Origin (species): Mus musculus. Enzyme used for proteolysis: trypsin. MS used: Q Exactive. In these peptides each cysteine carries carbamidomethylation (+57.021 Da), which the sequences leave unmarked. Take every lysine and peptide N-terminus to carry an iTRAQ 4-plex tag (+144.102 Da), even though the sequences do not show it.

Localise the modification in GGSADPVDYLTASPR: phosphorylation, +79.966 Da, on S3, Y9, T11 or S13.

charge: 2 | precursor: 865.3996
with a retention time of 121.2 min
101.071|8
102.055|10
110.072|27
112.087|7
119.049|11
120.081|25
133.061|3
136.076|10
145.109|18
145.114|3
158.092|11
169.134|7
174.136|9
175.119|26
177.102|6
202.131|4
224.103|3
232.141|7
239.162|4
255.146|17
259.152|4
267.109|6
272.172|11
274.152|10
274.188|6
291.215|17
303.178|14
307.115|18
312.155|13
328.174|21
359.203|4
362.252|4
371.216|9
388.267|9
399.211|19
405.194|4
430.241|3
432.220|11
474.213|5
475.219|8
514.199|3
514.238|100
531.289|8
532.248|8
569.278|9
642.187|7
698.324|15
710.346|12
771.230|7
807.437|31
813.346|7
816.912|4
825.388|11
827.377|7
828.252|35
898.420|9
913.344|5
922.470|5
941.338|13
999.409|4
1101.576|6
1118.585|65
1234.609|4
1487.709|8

Evidence: y7 at 807.437, y8 at 922.470 and y10 at 1118.585. Fits S3. Does not fit Y9. Fits S3, not T11: y5 at 531.289, y7 at 807.437 and y10 at 1118.585. Putting the modification on S3 matches y5 at 531.289, y7 at 807.437 and y10 at 1118.585; putting it on S13 does not. GGS[+79.9663]ADPVDYLTASPR, modified at S3.

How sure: near certain
Peak assignments:
112.087	immonium R-NH3
136.076	immonium Y
145.109	cleaved tag
158.092	y1-NH3
174.136	a1
175.119	y1
202.131	b1
255.146	y2-NH3
259.152	b2
272.172	y2
312.155	int DPV
328.174	b3-H3PO4
359.203	y3
399.211	b4-H3PO4
430.241	y4
475.219	int PVDY
514.238	b5-H3PO4
531.289	y5
807.437	y7
825.388	b8-H3PO4
922.470	y8
1118.585	y10